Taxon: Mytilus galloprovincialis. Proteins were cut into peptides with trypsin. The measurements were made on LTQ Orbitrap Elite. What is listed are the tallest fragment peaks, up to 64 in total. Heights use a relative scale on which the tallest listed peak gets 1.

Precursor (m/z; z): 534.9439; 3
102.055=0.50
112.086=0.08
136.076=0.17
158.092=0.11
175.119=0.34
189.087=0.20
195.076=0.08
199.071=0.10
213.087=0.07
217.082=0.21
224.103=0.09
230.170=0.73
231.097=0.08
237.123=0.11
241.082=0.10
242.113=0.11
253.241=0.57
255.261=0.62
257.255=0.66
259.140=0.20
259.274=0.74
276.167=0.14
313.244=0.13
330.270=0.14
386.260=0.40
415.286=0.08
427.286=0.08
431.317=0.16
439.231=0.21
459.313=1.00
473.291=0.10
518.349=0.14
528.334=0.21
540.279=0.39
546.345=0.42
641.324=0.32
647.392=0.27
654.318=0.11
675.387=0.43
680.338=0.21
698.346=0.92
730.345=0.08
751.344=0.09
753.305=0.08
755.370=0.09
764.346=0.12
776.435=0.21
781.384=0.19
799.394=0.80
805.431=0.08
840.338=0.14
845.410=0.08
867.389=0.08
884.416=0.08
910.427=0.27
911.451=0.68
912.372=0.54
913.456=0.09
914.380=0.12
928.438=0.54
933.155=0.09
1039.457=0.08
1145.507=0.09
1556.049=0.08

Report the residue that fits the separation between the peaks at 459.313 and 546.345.
They sit 87.032 apart, and that matches serine (S) (residue mass 87.032).

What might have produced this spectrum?
TK(tmt)SEETGTTYTR, 0.99

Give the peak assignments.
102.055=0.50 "immonium E"
112.086=0.08 "immonium R-NH3"
136.076=0.17 "immonium Y"
158.092=0.11 "y1-NH3"
175.119=0.34 "y1"
189.087=0.20 "int(SE-CO)"
195.076=0.08 "?"
199.071=0.10 "int(SE-H2O)"
213.087=0.07 "int(ET-H2O)"
217.082=0.21 "int(SE)"
224.103=0.09 "?"
230.170=0.73 "intact tag"
231.097=0.08 "int(ET)"
237.123=0.11 "?"
241.082=0.10 "?"
242.113=0.11 "?"
253.241=0.57 "?"
255.261=0.62 "?"
257.255=0.66 "?"
259.140=0.20 "y2-NH3"
259.274=0.74 "?"
276.167=0.14 "y2"
313.244=0.13 "?"
330.270=0.14 "?"
386.260=0.40 "?"
415.286=0.08 "?"
427.286=0.08 "?"
431.317=0.16 "a2"
439.231=0.21 "y3"
459.313=1.00 "b2"
473.291=0.10 "?"
518.349=0.14 "a3"
528.334=0.21 "b3-H2O"
540.279=0.39 "y4"
546.345=0.42 "b3"
641.324=0.32 "y5"
647.392=0.27 "a4"
654.318=0.11 "?"
675.387=0.43 "b4"
680.338=0.21 "y6-H2O"
698.346=0.92 "y6"
730.345=0.08 "?"
751.344=0.09 "?"
753.305=0.08 "?"
755.370=0.09 "?"
764.346=0.12 "?"
776.435=0.21 "?"
781.384=0.19 "y7-H2O"
799.394=0.80 "y7"
805.431=0.08 "?"
840.338=0.14 "?"
845.410=0.08 "?"
867.389=0.08 "?"
884.416=0.08 "?"
910.427=0.27 "y8-H2O"
911.451=0.68 "?"
912.372=0.54 "?"
913.456=0.09 "?"
914.380=0.12 "?"
928.438=0.54 "y8"
933.155=0.09 "?"
1039.457=0.08 "?"
1145.507=0.09 "?"
1556.049=0.08 "?"

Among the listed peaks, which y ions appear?
y1, y2, y3, y4, y5, y6, y7 and y8.